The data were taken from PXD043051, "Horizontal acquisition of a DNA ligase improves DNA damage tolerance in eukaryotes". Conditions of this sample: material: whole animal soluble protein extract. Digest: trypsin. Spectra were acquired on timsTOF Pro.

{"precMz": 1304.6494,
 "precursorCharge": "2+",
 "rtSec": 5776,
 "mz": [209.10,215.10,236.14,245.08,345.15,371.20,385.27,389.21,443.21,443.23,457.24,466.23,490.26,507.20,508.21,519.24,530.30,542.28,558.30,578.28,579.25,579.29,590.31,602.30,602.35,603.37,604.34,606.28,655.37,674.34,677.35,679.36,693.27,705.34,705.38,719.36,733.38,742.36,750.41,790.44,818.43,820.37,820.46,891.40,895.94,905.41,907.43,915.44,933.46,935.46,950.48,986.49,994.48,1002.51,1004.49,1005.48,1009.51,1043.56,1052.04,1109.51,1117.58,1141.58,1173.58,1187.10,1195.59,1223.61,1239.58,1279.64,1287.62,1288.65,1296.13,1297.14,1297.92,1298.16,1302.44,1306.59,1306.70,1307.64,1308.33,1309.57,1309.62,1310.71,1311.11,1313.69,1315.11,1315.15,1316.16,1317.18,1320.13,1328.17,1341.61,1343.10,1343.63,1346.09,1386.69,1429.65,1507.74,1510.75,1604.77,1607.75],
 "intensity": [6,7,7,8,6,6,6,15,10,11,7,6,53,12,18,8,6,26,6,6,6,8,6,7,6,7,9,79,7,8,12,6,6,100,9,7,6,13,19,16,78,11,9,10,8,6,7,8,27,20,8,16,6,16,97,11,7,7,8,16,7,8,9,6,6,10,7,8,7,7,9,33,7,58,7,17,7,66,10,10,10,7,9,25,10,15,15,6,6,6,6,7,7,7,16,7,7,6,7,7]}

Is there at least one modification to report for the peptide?
Negative.

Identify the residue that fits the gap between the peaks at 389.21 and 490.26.
Gap of 101.05 observed, consistent with residue mass 101.05 for threonine (T).

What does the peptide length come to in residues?
Length: 22 residues.

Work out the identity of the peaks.
b6 705.34
b9 1004.49
b5 606.28
b7 818.43
y4 490.26
b8 933.46
y6 750.41
y9 1109.51
b12 1386.69
a7 790.44
b9-H2O 986.49
y3 389.21
a6 677.35
b4 507.20
internal VDEV 443.21
prec-NH3²⁺ 1296.13
y20²⁺ 1173.58
internal DE 245.08
y15²⁺ 895.94
b8-H2O 915.44
y13 1604.77
internal VD 215.10
y12 1507.74
b11 1287.62
y8 994.48
y6-NH3 733.38
y3-H2O 371.20
a5 578.28

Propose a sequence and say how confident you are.
YVDEVVIDAPWVLDDEFLTQNK
Posterior probability: 99%
Could also be: n/a

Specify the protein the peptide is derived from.
choline-phosphate cytidylyltransferase (EDS130_LOCUS8409, A0A814XU60, Adineta ricciae), residues 164 to 185 (not unique: other genes encoding it, 3).

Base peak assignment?
m/z: 705.34 | Ion: b6 | Description: the first 6 residues (YVDEVV), charge 1+

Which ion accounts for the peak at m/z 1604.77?
At m/z 1604.77 the ion is y13, which denotes the last 13 residues (PWVLDDEFLTQNK), charge 1+.